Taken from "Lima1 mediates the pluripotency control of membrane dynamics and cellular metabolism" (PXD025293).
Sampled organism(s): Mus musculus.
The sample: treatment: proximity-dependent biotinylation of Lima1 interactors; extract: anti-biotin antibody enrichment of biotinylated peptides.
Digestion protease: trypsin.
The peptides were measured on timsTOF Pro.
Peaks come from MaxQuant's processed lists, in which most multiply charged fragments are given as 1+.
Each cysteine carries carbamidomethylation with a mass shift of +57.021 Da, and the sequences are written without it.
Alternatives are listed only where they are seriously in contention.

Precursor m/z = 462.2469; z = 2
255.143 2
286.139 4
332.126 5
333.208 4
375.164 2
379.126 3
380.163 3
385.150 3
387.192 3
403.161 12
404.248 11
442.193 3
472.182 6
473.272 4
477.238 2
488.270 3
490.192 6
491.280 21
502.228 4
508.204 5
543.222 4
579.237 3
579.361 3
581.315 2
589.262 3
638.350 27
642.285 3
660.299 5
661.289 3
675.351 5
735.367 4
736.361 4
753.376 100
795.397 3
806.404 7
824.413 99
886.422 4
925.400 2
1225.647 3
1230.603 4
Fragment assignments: 333.21 [y3+], 404.25 [y4+], 491.28 [y5+], 638.35 [y6+], 753.38 [y7+], 824.41 [y8+], 286.14 [b3+], 473.27 [y5-H2O+], 735.37 [y7-H2O+], 806.40 [y8-H2O+], 502.23 [b5-H2O+], 660.30 [b7-H2O+]
Suggested sequence: VADFSASVK - firm, 99%
Share of listed intensity explained: 74%; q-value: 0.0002; Specificity: one end was not made by the enzyme; Residues whose order the peaks leave open: S7-K9